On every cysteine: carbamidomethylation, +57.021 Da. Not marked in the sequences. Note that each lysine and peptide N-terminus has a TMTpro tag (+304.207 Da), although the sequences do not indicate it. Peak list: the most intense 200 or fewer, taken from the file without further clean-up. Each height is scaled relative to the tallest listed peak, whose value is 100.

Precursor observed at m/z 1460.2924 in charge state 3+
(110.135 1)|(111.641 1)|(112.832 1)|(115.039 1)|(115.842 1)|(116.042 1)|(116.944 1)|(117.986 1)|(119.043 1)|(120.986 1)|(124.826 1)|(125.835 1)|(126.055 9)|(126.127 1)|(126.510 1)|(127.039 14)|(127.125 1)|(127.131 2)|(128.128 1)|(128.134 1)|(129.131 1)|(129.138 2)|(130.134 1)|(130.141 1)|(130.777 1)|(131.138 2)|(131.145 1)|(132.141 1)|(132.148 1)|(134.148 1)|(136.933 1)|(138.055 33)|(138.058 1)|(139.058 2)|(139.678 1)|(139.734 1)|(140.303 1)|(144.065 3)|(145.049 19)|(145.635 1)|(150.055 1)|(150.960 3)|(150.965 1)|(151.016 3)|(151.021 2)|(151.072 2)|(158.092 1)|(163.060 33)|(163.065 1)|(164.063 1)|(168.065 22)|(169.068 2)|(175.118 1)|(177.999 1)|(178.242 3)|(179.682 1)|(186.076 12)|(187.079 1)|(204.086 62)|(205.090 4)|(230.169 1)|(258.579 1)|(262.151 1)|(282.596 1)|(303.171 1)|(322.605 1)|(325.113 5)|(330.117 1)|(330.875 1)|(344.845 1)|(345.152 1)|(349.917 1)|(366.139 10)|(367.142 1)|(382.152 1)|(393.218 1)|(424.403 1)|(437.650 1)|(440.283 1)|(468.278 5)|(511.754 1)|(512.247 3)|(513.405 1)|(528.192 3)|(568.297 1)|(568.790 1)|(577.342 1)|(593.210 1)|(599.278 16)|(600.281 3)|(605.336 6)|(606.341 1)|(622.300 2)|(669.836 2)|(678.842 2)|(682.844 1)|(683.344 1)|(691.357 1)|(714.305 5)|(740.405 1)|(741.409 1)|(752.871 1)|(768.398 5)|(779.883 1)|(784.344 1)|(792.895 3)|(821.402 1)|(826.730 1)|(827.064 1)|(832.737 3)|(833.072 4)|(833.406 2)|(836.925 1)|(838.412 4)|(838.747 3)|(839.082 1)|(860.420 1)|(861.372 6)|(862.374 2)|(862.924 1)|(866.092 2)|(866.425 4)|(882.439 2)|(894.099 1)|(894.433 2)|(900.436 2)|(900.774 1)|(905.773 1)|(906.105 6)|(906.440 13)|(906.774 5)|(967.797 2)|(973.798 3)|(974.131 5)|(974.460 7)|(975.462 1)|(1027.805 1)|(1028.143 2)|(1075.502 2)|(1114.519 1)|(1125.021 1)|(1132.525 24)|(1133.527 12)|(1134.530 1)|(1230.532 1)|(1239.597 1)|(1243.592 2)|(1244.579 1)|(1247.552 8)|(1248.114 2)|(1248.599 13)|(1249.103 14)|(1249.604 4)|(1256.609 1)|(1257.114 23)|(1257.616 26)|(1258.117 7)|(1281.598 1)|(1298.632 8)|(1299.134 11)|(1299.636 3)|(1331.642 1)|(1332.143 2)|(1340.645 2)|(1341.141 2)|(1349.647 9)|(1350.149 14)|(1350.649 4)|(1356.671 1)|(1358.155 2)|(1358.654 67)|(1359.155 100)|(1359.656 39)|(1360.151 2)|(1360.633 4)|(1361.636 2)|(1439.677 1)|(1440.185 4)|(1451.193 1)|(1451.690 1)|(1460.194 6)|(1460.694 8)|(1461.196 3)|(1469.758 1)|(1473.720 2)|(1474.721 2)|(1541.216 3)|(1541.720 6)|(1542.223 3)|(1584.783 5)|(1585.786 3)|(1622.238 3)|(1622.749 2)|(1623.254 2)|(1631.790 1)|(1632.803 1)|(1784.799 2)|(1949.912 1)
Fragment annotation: {"1359.155": "Y1 2+ 13C", "1358.654": "Y1 2+", "204.086": "ox HexNAc", "1359.656": "Y1 2+ 13C2", "138.055": "ox HexNAc fragment", "1257.616": "Y0 2+ 13C", "1132.525": "y10", "1257.114": "Y0 2+", "168.065": "ox HexNAc-2H2O", "599.278": "y5", "906.440": "Y1 3+ 13C", "1133.527": "y10 13C", "186.076": "ox HexNAc-H2O", "366.139": "ox HexHexNAc", "1247.552": "y11", "1258.117": "Y0 2+ 13C2", "974.460": "Y2 3+ 13C2", "605.336": "b2", "1541.720": "Y3 2+ 13C", "906.105": "Y1 3+", "861.372": "y7", "468.278": "b1", "974.131": "Y2 3+ 13C", "906.774": "Y1 3+ 13C2", "768.398": "b3", "714.305": "y6", "1360.633": "y12", "838.412": "Y0 3+", "205.090": "ox HexNAc 13C", "1541.216": "Y3 2+", "600.281": "y5 13C", "144.065": "ox HexNAc fragment", "1542.223": "Y3 2+ 13C2", "528.192": "ox Hex2HexNAc", "838.747": "Y0 3+ 13C", "973.798": "Y2 3+", "1622.238": "Y4 2+", "512.247": "y4", "1473.720": "y13", "862.374": "y7 13C", "1622.749": "Y4 2+ 13C", "1361.636": "y12 13C", "139.058": "ox HexNAc fragment 13C", "882.439": "b4", "127.131": "reporter", "1474.721": "y13 13C", "129.138": "reporter", "1623.254": "Y4 2+ 13C2", "1075.502": "y9", "1360.151": "Y1 2+ 13C3", "131.138": "reporter", "169.068": "ox HexNAc-2H2O 13C", "1631.790": "y15", "691.357": "b9 2+", "440.283": "a1", "511.754": "b6-H2O 2+", "740.405": "a3", "132.141": "reporter", "682.844": "b9-NH3 2+", "134.148": "reporter", "606.341": "b2 13C", "577.342": "a2", "568.790": "b7-NH3 2+", "128.128": "reporter", "175.118": "y1", "1134.530": "y10 13C2", "1230.532": "y11-NH3", "839.082": "Y0 3+ 13C2", "132.148": "reporter", "1632.803": "y15 13C", "303.171": "b2 2+", "126.127": "reporter", "130.141": "reporter", "130.134": "reporter", "1114.519": "y10-H2O", "262.151": "y2", "568.297": "b7-H2O 2+", "129.131": "reporter", "683.344": "b9-NH3 2+ 13C", "741.409": "a3 13C", "367.142": "ox HexHexNAc 13C", "131.145": "reporter", "127.125": "reporter", "187.079": "ox HexNAc-H2O 13C", "128.134": "reporter"}
Top hit: YHYN[+1864.6342]GTLLDGTLFDSSYSR with an M+1 precursor, very likely
Chemical formula: C177[13C]7H282N28[15N]2O91 | Intensity explained: 67% | Cleavages seen: 15 of 18 | Order taken from the database: G5-T6, T11-L12, S16-Y17

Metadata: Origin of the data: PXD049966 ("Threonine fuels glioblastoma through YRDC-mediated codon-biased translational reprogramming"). This one is from Homo sapiens. The study asks how threonine and the tRNA t6A-modifying enzyme YRDC support elevated translation in glioblastoma stem cells. Proteomes of patient-derived glioblastoma stem cells grown in control or threonine-altered medium were compared using multiplexed TMTpro labelling. The sample: strain: GSC456; material: glioblastoma stem cells; health: glioblastoma; fraction: 04. Digestion: trypsin. Fragmentation was carried out by HCD, with Orbitrap Fusion Lumos as the instrument.